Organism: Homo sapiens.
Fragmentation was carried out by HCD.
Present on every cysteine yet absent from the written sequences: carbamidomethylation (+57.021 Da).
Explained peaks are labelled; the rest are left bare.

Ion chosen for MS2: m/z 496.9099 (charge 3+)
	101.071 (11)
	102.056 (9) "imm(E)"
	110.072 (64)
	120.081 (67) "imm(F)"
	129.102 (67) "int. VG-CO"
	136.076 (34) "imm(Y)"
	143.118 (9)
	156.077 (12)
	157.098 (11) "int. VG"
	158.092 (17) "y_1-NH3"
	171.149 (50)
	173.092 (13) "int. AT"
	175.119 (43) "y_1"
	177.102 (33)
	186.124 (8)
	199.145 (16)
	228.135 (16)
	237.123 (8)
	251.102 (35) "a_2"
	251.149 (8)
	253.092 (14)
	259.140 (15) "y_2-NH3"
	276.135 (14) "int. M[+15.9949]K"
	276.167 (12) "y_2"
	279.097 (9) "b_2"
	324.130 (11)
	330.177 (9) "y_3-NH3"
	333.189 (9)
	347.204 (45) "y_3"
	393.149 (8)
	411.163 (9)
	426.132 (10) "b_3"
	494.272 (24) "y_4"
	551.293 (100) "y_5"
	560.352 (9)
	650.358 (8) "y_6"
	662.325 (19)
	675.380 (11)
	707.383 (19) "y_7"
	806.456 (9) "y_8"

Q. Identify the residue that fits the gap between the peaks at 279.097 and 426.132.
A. The spacing of 147.035 matches methionine (M) with oxidation, whose residue mass is 147.035.

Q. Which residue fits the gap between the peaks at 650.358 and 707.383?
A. The spacing of 57.025 matches glycine (G), whose residue mass is 57.021.

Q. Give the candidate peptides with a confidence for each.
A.
  DYM[+15.9949]KEVGVGFATR (confidence 0.99)

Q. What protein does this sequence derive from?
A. Fatty acid-binding protein, adipocyte (FABP4, P15090), residues 19 to 31.

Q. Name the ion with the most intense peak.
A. Assignment for m/z 551.293: y_5, i.e. the last 5 residues (GFATR), charge 1+.

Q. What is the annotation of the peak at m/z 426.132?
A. Peak at m/z 426.132, assigned b_3: the first 3 residues (DYM), charge 1+.